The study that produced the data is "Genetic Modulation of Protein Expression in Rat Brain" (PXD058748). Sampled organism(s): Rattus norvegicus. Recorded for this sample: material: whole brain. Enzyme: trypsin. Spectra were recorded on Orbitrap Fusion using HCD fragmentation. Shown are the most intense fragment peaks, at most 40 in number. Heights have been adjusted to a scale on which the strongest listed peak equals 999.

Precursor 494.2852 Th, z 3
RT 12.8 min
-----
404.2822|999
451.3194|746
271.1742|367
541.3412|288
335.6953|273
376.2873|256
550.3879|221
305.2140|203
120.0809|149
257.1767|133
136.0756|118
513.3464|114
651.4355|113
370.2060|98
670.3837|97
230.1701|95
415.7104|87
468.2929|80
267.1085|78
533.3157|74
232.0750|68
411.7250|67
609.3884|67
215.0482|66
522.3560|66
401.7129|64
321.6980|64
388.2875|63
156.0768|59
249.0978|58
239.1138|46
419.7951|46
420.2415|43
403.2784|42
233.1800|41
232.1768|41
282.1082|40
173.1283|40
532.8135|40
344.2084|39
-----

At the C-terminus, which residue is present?
Lysine, K.

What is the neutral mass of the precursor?
1479.834 Da, i.e. (m/z − 1.00728) × 3.

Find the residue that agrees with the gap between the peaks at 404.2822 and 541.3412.
Between the peaks lies a gap of 137.0590, matching histidine (H), for which the residue mass is 137.0589.

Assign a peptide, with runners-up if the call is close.
(tmtpro)-VHEC(cam)TVK(tmtpro)
P(correct): 99%

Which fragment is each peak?
ion	m/z
internal-HE-CO	239.1138
internal-HE-H2O	249.0978
internal-HE	267.1085
b2^2+	271.1742
whole tag	305.2140
b3^2+	335.6953
a1	376.2873
b1	404.2822
b4^2+	415.7104
y1	451.3194
a2	513.3464
b2	541.3412
y2	550.3879
y3	651.4355
b3	670.3837